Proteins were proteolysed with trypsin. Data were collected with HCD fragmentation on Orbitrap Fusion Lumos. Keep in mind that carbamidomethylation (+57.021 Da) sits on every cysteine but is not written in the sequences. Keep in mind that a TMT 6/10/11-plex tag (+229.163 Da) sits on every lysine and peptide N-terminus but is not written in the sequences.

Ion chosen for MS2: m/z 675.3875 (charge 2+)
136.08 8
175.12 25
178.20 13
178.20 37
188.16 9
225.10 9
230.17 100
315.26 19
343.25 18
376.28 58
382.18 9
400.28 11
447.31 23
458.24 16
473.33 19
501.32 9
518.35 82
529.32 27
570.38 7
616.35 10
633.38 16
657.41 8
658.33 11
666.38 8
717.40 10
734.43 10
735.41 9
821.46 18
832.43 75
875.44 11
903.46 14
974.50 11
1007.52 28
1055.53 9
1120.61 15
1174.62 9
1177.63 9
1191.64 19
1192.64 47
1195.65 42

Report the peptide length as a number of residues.
Number of residues: 9.

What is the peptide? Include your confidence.
LGESTN[+0.9840]AAK (firm, 99%)

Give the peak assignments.
cleaved tag at 230.17, a_1 at 315.26, b_1 at 343.25, y_1 at 376.28, b_2 at 400.28, y_2 at 447.31, a_3 at 501.32, y_3 at 518.35, b_3 at 529.32, b_4 at 616.35, y_4 at 633.38, prec-H2O(2+) at 666.38, b_5 at 717.40, y_5 at 734.43, y_6 at 821.46, b_6 at 832.43, b_7 at 903.46, b_8 at 974.50, y_8 at 1007.52

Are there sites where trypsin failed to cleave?
Zero missed sites.

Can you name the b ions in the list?
b1, b2, b3, b4, b5, b6, b7 and b8.